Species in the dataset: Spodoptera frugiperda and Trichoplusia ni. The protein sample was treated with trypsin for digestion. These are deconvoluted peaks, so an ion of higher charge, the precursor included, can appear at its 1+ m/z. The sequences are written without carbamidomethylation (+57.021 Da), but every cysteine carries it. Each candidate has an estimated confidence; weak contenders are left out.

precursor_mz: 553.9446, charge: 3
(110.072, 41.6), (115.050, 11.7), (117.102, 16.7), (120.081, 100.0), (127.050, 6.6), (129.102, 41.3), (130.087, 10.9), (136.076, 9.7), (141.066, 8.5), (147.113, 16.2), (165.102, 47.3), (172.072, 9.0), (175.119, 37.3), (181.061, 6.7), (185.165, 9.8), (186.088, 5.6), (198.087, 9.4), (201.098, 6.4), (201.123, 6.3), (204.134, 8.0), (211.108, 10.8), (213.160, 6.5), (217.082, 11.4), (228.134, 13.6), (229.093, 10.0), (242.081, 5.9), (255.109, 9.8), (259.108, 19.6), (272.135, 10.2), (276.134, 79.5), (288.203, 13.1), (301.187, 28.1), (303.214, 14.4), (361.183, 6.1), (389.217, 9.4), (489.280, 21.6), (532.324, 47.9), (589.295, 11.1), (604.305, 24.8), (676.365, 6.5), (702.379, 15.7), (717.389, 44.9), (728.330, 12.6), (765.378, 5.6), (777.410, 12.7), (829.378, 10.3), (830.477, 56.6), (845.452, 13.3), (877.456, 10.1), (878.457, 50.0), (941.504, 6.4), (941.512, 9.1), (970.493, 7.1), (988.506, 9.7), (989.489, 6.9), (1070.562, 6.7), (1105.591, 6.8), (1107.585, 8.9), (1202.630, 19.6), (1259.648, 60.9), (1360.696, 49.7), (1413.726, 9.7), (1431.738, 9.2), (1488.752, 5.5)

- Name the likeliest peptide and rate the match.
  GGGGATGGGSRPTDFPLR
Chance of being right: 0.99

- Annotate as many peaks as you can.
  120.081 [imm(F)], 1259.648 [y12+], 1360.696 [y13+], 532.324 [y4+], 175.119 [y1+], 1202.630 [y11+], 845.452 [y7+], 288.203 [y2+], 115.050 [b2+], 229.093 [b4+], 1413.726 [y14-H2O+], 1431.738 [y14+], 172.072 [b3+], 201.098 [a4+], 186.088 [GGA internal], 1488.752 [y15+]

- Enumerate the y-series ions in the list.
  y1, y2, y4, y7, y11, y12, y13, y14 and y15.

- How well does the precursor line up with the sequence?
  The deviation from the calculated m/z of 553.9448 is -0.3 ppm.